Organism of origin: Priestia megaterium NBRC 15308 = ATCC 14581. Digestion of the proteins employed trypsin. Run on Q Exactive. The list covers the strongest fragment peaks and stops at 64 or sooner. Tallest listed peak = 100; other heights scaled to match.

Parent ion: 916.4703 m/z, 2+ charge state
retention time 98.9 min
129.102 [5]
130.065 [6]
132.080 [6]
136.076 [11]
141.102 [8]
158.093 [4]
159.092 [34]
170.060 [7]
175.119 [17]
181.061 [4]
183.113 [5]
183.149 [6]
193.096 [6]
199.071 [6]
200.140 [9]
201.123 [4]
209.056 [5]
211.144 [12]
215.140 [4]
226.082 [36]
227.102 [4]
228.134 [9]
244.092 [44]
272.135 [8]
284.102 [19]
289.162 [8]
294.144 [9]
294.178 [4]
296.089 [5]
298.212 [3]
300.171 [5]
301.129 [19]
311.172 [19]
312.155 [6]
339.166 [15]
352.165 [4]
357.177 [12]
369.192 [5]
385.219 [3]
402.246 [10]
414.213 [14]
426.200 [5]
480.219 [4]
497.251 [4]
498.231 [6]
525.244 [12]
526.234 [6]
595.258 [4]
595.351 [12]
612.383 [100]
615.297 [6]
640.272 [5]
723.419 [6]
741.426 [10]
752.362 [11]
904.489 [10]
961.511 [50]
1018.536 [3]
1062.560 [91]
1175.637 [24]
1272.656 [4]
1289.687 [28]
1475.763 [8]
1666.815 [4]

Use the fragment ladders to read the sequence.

Precursor: m/z 916.4703; charge: 2+; neutral mass: 1830.926 Da.

The y-ion series, read from the C-terminus, with a start of 19.018 (water plus a proton):
y1 175.119: +156.101 = R
y2 289.162: +114.043 = N
y3 402.246: +113.084 = L/I
y5 612.383: +210.137 = possibly L/I + P (order not shown)
y6 741.426: +129.043 = E
y7 904.489: +163.063 = Y
y8 961.511: +57.022 = G
y9 1062.560: +101.049 = T
y10 1175.637: +113.077 = L/I
y11 1289.687: +114.050 = N
y12 1475.763: +186.076 = W
From the final y ion to the whole peptide (MH+): 356.17 = a gap that this step does not resolve

Stepping through the b ions from the N-terminus, beginning from a proton (1.007):
b2 244.092: +243.085 = possibly D + Q, or E + N, or G + W (order not shown)
b3 357.177: +113.085 = L/I

Combined: [243.085]LWNLTGYE[210.137]LNR. These steps give only the mass of each gap. I and L are not distinguished.

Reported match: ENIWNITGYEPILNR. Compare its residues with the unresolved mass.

243.085 = EN (calculated 243.086)
210.137 = PI (calculated 210.137)
Total: 1830.926 Da calculated, 1830.926 Da from the precursor.

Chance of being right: 0.99
Peak labels: 136.08 (Imm-Y), 158.09 (y(1)-NH3), 159.09 (Imm-W), 175.12 (y(1)), 183.15 (int PI-CO), 200.14 (int NI-CO), 211.14 (int PI), 215.14 (int IT), 226.08 (b(2)-H2O), 227.10 (int EP), 228.13 (int NI), 244.09 (b(2)), 272.14 (y(2)-NH3), 289.16 (y(2)), 300.17 (int IW), 301.13 (int WN), 339.17 (b(3)-H2O), 357.18 (b(3)), 385.22 (y(3)-NH3), 402.25 (y(3)), 414.21 (int NIW), 525.24 (b(4)-H2O), 526.23 (b(4)-NH3), 595.35 (y(5)-NH3), 612.38 (y(5)), 640.27 (b(5)-NH3), 723.42 (y(6)-H2O), 741.43 (y(6)), 904.49 (y(7)), 961.51 (y(8)), 1062.56 (y(9)), 1175.64 (y(10)), 1272.66 (y(11)-NH3), 1289.69 (y(11)), 1475.76 (y(12))